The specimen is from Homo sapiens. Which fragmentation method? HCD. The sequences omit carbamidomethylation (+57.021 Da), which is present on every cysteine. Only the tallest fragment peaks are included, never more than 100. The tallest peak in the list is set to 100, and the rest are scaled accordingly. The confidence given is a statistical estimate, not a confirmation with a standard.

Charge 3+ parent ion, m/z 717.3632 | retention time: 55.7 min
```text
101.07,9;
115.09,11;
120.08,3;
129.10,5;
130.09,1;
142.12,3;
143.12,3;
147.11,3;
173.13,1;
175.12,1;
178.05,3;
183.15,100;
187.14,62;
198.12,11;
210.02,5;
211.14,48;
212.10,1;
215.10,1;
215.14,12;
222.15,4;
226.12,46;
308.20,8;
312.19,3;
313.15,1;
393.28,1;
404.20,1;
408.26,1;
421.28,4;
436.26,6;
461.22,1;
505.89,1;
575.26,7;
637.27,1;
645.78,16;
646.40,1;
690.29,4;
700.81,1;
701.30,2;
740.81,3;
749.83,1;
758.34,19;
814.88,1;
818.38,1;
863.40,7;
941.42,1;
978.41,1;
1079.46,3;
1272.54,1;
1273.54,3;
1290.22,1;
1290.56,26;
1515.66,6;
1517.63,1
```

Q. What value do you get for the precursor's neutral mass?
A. First m/z − 1.00728, then × 3: 2149.068 Da.

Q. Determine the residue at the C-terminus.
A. Residue: lysine (K).

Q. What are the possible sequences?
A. TIPLPLPQPNTCKDNGPCK
Est. probability: 99%
Alternative assignments: -

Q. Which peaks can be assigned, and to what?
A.
- 147.11: y1
- 404.20: y3
- 461.22: y4
- 575.26: y5
- 690.29: y6
- 818.38: y7
- 978.41: y8
- 1079.46: y9
- 1290.56: y11
- 645.78: y11^2
- 1515.66: y13
- 758.34: y13^2
- 814.88: y14^2
- 863.40: y15^2
- 215.14: b2
- 312.19: b3
- 129.10: y1-18
- 130.09: y1-17
- 1272.54: y11-18
- 1273.54: y11-17
- 637.27: y11-17^2
- 700.81: y12-18^2
- 701.30: y12-17^2
- 749.83: y13-17^2
- 187.14: a2
- 308.20: int(PLP)
- 313.15: int(PNT)
- 421.28: int(IPLP)
- 436.26: int(PLPQ)
- 646.40: int(PLPLPQ)
- 101.07: Imm-Q

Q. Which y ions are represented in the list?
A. y1, y3, y4, y5, y6, y7, y8, y9, y11, y13, y14 and y15.

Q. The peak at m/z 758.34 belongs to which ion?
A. The ion at m/z 758.34 is y13^2, corresponding to the last 13 residues (PQPNTCKDNGPCK), charge 2+.